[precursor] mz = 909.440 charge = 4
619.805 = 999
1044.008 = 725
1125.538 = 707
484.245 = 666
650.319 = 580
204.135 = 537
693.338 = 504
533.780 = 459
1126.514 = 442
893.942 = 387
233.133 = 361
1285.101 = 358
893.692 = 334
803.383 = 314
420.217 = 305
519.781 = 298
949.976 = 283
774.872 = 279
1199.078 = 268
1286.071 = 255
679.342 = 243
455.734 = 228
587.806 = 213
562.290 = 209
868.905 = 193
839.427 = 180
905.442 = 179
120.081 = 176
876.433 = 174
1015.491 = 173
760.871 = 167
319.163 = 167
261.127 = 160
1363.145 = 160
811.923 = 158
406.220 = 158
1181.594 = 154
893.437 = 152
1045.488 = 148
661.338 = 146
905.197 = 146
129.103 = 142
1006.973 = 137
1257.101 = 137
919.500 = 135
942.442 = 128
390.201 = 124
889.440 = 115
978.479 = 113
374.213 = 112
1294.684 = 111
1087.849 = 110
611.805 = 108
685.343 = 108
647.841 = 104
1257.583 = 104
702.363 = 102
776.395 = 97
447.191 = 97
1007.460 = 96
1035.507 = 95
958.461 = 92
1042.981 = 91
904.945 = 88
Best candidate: M[+15.9949]IIGRDHAGVGDFYGMFEAQEIFDRIPYADGK, probability 99%
Calculated monoisotopic mass: 3633.7021 Da | Cleavages seen: 23 of 31 | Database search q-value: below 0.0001 | Residues the ladder does not order: M1-I2, G4-D6, Q20-E21, F23-D24, R25-I26, P27-Y28, G31-K32
Fragment ions:
120.081,imm(F)
129.103,y1-H2O
204.135,y2
233.133,a2
261.127,b2
319.163,y3
374.213,b3
390.201,y4
420.217,b7++
447.191,int PYAD
455.734,b8++
484.245,b9++
533.780,b10++
562.290,b11++
619.805,b12++
647.841,y11++
650.319,y6
685.343,b6-NH3
693.338,b13++
702.363,b6
774.872,b14++
776.395,y13++
803.383,b15++
811.923,y14++
839.427,b7
868.905,b16++
876.433,y15++
893.437,b8-NH3
904.945,p-H2O++++
905.197,p-H2O++++ iso1
905.442,p-H2O++++ iso2
919.500,y8
942.442,b17++
949.976,y16++
1006.973,b18++
1015.491,y17++
1044.008,y18++
1087.849,y29+++
1125.538,y19++
1181.594,y10
1199.078,y20++
1285.101,y22++
1294.684,y11
1363.145,y24++

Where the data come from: Protein digestion was performed with trypsin. Spectra from Orbitrap Exploris 480, fragmentation method HCD.